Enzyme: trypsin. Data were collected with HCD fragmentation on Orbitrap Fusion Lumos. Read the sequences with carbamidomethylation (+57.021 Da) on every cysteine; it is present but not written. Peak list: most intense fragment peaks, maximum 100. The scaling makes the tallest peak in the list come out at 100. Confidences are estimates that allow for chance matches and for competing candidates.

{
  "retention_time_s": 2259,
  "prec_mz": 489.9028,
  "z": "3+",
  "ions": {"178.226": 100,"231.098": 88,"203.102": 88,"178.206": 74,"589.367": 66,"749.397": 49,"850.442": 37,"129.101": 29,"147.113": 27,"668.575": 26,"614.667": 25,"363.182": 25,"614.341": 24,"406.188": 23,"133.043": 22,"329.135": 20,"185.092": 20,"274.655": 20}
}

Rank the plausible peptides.
TEVCQTCSK[GG]LK [0.99]

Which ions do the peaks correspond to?
129.101 (y1-H2O+) | 133.043 (imm(C(cam))) | 147.113 (y1+) | 203.102 (a2+) | 231.098 (b2+) | 589.367 (y4+) | 749.397 (y5+) | 850.442 (y6+)

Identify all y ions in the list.
y1, y4, y5 and y6.

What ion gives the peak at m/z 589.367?
Identity of m/z 589.367: y4+ - the last 4 residues (SKLK), charge 1+.

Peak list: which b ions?
b2.